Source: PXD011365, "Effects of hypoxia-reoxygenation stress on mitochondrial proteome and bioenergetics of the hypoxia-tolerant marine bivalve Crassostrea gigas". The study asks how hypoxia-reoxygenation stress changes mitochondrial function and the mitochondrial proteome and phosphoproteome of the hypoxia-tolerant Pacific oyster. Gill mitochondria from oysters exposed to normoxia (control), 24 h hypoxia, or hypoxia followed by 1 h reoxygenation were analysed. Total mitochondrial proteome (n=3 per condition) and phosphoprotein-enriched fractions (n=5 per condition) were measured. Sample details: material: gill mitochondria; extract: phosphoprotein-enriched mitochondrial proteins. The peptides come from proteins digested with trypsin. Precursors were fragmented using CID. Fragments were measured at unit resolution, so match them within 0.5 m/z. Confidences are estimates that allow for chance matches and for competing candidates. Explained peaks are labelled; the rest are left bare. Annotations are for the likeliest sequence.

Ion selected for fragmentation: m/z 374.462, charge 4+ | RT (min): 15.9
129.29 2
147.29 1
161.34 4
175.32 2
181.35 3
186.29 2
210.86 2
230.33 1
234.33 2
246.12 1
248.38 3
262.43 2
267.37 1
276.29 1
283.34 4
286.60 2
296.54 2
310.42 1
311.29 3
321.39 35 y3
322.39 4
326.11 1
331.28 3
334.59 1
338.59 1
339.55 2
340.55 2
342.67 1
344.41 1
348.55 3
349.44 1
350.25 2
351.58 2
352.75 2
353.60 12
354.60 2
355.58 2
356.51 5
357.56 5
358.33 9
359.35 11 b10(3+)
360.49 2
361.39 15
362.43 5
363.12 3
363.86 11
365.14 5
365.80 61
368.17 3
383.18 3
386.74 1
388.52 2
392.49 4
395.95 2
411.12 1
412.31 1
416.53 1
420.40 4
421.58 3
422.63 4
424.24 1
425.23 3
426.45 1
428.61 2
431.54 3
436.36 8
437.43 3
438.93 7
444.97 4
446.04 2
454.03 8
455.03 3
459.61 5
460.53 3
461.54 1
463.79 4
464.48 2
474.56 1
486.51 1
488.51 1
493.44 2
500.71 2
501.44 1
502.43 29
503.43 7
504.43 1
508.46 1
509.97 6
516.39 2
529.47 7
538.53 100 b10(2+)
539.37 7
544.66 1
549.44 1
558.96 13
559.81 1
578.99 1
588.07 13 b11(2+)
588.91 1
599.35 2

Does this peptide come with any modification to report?
No modification to report.

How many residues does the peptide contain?
14 residues long.

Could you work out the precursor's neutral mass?
1493.819 Da, the result of (m/z minus 1.00728) times 4.

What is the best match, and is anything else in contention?
VLKQVHPDTGVSSK, strong